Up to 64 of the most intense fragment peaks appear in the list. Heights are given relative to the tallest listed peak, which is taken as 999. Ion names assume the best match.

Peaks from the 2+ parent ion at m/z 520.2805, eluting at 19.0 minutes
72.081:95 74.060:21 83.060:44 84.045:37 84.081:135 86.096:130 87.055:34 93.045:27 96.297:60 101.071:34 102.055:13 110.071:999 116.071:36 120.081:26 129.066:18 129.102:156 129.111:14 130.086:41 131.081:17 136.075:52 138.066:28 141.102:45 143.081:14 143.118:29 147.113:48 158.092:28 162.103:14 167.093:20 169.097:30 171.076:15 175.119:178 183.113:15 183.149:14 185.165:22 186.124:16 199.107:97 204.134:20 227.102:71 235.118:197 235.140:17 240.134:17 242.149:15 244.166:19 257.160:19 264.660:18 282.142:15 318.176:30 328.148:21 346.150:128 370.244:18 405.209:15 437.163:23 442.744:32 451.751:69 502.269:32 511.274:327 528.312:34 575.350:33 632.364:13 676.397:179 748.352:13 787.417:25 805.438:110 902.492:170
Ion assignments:
| m/z | ion |
|---|---|
| 72.08 | imm(V) |
| 74.06 | imm(T) |
| 84.05 | imm(E-H2O) |
| 86.10 | imm(L/I) |
| 102.06 | imm(E) |
| 110.07 | imm(H) |
| 158.09 | y1-NH3 |
| 175.12 | y1 |
| 199.11 | PE-CO internal |
| 227.10 | PE internal |
| 235.12 | b2 |
| 257.16 | y2-NH3 |
| 328.15 | PET internal |
| 346.15 | b3-H2O |
| 370.24 | y3-NH3 |
| 442.74 | y8-H2O^2 |
| 451.75 | y8^2 |
| 511.27 | precursor-H2O^2 |
| 575.35 | y5 |
| 676.40 | y6 |
| 805.44 | y7 |
| 902.49 | y8 |
Assignment: HPETSTLVR, very strong
Elemental formula: C44H74N14O15; Theoretical neutral mass: 1038.5458 Da; Error: +0.6 ppm; Explained intensity: 69%; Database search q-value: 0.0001; Species: Escherichia coli; Neutral mass: 1038.546 Da; Residues whose order the peaks leave open: S5-V8

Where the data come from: Biological source: Escherichia coli. The proteins had been digested by trypsin. The peptide ions were fragmented by HCD; the mass spectrometer was Q Exactive.